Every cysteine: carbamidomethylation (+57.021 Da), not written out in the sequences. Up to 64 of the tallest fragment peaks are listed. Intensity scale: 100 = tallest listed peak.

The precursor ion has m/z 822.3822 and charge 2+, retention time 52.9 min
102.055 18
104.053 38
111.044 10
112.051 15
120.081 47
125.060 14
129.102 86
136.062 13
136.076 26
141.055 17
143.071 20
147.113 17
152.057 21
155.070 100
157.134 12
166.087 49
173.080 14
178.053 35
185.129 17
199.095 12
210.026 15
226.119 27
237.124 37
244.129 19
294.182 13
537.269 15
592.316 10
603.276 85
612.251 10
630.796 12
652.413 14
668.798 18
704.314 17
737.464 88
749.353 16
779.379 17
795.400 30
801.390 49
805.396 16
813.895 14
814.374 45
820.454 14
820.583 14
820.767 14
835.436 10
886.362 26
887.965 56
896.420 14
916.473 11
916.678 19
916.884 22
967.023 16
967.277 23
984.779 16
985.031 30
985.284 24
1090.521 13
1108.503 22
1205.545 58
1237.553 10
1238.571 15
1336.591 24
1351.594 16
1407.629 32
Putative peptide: LAEQAERYEDMAAF
Confidence in the match: 0.70
Peak annotations: Imm-E = 102.06 | Imm-M = 104.05 | Imm-F = 120.08 | Imm-Y = 136.08 | a2 = 157.13 | y1 = 166.09 | b2 = 185.13 | y2 = 237.12 | b10++ = 603.28 | b11++ = 668.80 | b12++ = 704.31 | b9 = 1090.52 | b10 = 1205.55 | b11 = 1336.59 | b12 = 1407.63

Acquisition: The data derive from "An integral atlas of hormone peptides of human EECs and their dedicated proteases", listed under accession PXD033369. The sample comes from Homo sapiens. Experimental condition: genotype: PCSK1 and PCSK2 double knockout. Enzyme used for proteolysis: trypsin. Instrument used: Orbitrap Exploris 480.